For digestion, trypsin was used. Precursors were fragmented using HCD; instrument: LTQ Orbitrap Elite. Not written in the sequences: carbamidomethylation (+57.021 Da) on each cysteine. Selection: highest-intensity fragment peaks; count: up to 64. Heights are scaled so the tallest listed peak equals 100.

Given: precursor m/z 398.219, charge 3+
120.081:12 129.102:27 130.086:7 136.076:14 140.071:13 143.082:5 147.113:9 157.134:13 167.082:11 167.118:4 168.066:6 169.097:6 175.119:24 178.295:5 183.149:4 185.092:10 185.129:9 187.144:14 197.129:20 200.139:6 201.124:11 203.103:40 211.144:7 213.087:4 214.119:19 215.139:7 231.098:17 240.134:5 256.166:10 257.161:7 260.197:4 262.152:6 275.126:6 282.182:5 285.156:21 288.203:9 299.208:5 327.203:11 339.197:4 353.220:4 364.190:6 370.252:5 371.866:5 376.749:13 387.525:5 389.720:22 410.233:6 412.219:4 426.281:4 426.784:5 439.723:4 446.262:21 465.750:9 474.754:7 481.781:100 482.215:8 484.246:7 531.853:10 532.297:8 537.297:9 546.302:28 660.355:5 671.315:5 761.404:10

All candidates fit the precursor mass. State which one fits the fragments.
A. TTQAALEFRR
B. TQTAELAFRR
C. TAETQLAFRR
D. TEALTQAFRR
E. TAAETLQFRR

Candidate D.

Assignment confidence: very high
Interpreted peaks:
120.081 Imm-F
157.134 internal-AL-CO
175.119 y1
185.129 internal-AL
187.144 internal-LT-CO
197.129 internal-LT-H2O
203.103 a2
213.087 b2-H2O
215.139 internal-LT
231.098 b2
339.197 y5^2+
389.720 y6^2+
446.262 y7^2+
481.781 y8^2+
532.297 y4-NH3
537.297 y9-H2O^2+
546.302 y9^2+
660.355 y5-NH3
761.404 y6-NH3